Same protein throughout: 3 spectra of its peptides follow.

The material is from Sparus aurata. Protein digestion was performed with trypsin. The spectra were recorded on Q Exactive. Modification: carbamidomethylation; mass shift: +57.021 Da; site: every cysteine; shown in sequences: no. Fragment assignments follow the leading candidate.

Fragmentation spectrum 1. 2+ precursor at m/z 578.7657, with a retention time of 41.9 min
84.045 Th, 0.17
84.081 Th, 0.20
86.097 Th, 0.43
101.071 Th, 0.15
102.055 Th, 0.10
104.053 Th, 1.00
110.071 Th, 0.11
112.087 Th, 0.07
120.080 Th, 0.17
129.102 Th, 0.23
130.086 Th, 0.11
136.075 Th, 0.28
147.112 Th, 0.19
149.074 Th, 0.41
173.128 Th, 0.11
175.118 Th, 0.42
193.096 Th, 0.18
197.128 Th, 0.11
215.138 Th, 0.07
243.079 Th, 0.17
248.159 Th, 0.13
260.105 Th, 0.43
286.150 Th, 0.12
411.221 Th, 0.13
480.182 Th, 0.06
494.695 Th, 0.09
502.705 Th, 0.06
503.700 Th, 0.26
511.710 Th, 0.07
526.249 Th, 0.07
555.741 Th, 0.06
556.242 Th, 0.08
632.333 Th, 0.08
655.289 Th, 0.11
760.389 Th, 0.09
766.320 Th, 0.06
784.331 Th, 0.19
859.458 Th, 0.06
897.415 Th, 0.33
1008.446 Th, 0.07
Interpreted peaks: 147.11 (y1+); 248.16 (y2+); 411.22 (y3+); 526.25 (y4+); 655.29 (y5+); 784.33 (y6+); 897.42 (y7+); 260.11 (b2+); 129.10 (y1-H2O+); 130.09 (y1-NH3+); 766.32 (y6-H2O+); 1008.45 (y8-NH3+); 243.08 (b2-NH3+); 84.05 (E-H2O immonium); 84.08 (K-NH3 immonium); 86.10 (L/I immonium); 101.07 (Q immonium); 102.06 (E immonium); 104.05 (M immonium); 136.08 (Y immonium)
Peptide candidates: {"MQIEEDYTK": "99%"}

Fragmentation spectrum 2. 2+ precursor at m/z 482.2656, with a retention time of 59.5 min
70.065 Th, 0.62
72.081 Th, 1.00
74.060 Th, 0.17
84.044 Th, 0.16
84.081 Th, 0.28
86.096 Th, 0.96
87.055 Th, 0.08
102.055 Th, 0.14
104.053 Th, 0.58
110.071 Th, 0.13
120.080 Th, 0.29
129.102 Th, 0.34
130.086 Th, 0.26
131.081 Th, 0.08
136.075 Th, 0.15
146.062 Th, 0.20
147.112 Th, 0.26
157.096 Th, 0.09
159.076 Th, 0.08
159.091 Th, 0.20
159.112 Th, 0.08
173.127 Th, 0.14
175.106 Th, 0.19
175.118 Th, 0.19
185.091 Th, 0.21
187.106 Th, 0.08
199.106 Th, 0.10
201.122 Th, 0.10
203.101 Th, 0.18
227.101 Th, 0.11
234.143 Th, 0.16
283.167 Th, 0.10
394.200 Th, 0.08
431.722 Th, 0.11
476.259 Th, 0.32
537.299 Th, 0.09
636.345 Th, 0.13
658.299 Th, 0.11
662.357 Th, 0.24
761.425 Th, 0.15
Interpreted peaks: 175.12 (y1+); 476.26 (y4+); 662.36 (y6+); 761.43 (y7+); 203.10 (b2+); 185.09 (b2-H2O+); 74.06 (a1+); 175.11 (a2+); 70.07 (P immonium); 72.08 (V immonium); 120.08 (F immonium)
Peptide candidates: {"TTVSVPFGR": "99%"}

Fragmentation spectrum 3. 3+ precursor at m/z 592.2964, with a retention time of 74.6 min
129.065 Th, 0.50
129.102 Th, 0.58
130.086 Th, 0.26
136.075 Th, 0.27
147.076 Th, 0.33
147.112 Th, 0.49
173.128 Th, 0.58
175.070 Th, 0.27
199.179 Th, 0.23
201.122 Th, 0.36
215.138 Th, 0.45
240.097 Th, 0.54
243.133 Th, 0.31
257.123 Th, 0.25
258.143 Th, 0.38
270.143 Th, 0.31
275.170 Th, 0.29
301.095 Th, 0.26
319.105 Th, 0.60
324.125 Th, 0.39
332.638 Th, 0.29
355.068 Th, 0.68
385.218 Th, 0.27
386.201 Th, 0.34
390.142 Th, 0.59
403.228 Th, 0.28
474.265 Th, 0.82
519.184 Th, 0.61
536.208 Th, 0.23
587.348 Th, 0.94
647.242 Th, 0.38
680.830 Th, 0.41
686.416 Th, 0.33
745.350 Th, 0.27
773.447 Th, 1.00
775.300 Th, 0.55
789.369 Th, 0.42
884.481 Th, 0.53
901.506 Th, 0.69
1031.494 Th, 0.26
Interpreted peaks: 147.11 (y1+); 275.17 (y2+); 403.23 (y3+); 474.27 (y4+); 587.35 (y5+); 686.42 (y6+); 773.45 (y7+); 901.51 (y8+); 319.11 (b3+); 390.14 (b4+); 519.18 (b5+); 647.24 (b6+); 775.30 (b7+); 129.10 (y1-H2O+); 130.09 (y1-NH3+); 258.14 (y2-NH3+); 385.22 (y3-H2O+); 386.20 (y3-NH3+); 884.48 (y8-NH3+); 301.10 (b3-H2O+); 257.12 (internal QQ)
Peptide candidates: {"CSAAEQQVQSVLAQQK": "99%"}

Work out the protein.
Plectin b (LOC115567390, A0A671WSJ2).